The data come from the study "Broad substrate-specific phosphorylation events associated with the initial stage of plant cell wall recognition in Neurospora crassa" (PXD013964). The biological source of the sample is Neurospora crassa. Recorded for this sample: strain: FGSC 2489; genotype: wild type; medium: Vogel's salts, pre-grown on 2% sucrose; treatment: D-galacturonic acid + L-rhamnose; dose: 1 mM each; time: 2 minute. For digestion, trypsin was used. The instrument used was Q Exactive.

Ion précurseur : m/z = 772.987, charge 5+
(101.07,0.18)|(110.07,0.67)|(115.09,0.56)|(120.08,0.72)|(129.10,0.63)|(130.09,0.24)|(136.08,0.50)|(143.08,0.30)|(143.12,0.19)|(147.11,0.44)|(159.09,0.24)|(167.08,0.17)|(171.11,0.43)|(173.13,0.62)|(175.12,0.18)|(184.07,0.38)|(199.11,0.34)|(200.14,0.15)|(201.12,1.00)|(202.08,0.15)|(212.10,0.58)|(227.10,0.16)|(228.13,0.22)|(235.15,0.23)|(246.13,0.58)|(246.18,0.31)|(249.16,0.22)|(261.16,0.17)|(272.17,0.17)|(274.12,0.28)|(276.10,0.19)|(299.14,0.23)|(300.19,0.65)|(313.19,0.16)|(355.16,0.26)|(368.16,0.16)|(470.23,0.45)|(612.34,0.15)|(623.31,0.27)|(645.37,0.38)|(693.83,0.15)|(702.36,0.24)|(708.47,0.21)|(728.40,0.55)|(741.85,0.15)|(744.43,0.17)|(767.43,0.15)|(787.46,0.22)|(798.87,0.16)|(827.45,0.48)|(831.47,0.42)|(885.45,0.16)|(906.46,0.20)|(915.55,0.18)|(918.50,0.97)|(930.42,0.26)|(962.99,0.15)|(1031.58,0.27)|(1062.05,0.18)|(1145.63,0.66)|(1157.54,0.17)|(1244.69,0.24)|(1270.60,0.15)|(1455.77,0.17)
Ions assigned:
* 101.07 = imm. Q
* 110.07 = imm. H
* 115.09 = a2
* 120.08 = imm. F
* 129.10 = y1-H2O
* 130.09 = y1-NH3
* 143.08 = b2
* 147.11 = y1
* 159.09 = imm. W
* 173.13 = y3(2+)
* 246.18 = y2
* 299.14 = internal PNS
* 355.16 = internal PEQ
* 470.23 = internal PTGVD
* 623.31 = b7-H2O
* 728.40 = y12(2+)
* 787.46 = y7
* 827.45 = y14(2+)
* 915.55 = y8
* 1062.05 = y19(2+)
* 1455.77 = y12
Assignment: AAPNSSIFLFHAC[Carbamidomethyl]AHNPTGVDPTPEQWKEIEAVVK (prob. 90%)
Matched intensity: 38%
Backbone bonds with an ion: 9 of 34
Protein match: Aspartate aminotransferase (NCU08411, V5IQA2)
Residues: 198-232
Protein's organism: Neurospora crassa
Observed mass: 3859.899 Da
Residues whose order the peaks leave open: P3-N16, P17-D21, P22-T23, P24-W27, E29-A32